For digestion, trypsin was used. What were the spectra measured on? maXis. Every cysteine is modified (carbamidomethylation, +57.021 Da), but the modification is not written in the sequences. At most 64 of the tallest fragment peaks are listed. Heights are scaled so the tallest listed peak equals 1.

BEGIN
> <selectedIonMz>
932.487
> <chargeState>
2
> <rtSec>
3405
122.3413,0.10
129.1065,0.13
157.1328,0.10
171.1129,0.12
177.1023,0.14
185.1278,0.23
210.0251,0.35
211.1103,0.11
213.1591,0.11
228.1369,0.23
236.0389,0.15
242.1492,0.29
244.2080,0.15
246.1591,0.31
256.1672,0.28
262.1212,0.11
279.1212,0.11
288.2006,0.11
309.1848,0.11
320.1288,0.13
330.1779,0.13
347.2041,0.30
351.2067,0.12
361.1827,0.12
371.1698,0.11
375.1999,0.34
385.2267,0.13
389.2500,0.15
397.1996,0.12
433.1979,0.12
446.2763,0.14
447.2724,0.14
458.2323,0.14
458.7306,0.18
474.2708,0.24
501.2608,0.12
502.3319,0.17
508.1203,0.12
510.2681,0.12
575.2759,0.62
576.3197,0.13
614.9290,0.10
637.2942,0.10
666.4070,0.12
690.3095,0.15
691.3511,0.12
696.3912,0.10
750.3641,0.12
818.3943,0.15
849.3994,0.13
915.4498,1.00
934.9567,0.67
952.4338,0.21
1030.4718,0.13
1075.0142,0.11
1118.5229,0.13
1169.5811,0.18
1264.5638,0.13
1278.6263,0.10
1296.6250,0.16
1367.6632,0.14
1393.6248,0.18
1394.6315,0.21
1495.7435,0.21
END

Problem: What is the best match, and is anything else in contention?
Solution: LAALQAQCSQQYLTLR (99%)

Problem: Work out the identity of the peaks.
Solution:
157.1328	a2
185.1278	b2
256.1672	b3
288.2006	y2
389.2500	y3
502.3319	y4
696.3912	b7
1278.6263	y10-H2O
1296.6250	y10
1367.6632	y11
1495.7435	y12

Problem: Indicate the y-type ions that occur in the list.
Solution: y2, y3, y4, y10, y11 and y12.

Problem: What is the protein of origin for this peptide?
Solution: Uncharacterized protein (CHLRE_03g185450v5, A0A2K3DY24), residues 121 to 136.

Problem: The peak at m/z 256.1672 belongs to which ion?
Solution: That's b3 at m/z 256.1672, in other words the first 3 residues (LAA), charge 1+.

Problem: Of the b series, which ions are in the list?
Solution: b2, b3 and b7.